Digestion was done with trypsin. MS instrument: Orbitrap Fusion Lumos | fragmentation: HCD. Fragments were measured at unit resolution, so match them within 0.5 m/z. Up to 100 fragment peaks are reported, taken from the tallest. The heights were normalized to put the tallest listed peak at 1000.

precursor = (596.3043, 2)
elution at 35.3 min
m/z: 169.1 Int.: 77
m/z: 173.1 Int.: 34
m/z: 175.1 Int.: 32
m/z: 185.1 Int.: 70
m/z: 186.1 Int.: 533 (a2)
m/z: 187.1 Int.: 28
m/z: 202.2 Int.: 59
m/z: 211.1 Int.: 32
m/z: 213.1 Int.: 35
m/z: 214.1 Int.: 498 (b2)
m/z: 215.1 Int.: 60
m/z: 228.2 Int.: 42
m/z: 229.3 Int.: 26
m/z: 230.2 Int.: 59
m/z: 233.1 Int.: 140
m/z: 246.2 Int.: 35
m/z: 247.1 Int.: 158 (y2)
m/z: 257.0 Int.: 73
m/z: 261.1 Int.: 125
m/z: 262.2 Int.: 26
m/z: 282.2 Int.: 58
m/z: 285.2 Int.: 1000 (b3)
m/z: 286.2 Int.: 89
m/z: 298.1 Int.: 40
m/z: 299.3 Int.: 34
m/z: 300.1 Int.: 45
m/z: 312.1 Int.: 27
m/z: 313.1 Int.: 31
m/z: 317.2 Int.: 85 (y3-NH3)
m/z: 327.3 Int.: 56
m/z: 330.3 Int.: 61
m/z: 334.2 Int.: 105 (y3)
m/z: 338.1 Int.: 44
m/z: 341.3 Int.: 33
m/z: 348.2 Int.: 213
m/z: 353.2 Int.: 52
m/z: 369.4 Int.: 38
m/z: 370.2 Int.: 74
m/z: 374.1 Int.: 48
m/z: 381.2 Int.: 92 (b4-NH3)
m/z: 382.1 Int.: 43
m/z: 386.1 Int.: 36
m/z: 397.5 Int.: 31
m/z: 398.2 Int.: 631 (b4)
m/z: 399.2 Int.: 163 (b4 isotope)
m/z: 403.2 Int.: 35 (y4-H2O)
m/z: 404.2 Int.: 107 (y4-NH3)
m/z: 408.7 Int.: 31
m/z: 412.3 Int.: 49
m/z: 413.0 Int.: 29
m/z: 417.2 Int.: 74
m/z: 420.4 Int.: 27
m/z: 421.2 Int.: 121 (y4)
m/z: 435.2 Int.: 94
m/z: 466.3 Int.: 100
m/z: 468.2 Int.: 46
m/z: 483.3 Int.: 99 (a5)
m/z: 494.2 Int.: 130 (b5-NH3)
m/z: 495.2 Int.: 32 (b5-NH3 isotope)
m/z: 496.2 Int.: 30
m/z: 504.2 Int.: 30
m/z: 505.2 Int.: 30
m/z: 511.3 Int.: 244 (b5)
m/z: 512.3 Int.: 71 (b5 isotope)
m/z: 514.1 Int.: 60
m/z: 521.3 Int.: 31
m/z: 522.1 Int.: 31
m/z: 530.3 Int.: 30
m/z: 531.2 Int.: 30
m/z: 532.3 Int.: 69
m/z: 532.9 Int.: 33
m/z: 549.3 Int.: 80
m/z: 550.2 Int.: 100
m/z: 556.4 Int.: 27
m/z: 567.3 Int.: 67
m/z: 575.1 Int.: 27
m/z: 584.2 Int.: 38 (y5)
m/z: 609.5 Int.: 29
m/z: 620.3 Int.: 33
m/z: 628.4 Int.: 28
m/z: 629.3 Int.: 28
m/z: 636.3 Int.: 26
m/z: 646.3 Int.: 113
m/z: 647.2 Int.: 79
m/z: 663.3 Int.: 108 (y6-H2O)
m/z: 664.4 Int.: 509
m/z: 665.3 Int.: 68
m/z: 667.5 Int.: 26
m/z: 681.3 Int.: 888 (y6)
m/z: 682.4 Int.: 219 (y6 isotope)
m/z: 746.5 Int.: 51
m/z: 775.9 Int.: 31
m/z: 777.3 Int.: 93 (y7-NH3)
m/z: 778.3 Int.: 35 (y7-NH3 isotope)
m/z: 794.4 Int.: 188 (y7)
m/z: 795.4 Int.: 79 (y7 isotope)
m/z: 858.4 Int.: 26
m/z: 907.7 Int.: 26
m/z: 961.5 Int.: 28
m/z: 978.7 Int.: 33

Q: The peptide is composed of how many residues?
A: Its length is 11 residues.

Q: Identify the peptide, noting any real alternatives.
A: NVALLPYSSNN
Match probability: 99%

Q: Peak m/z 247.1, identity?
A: That's y2 at m/z 247.1, in other words the last 2 residues (NN), charge 1+.

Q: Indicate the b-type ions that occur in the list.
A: b2, b3, b4 and b5.

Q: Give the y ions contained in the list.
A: y2, y3, y4, y5, y6 and y7.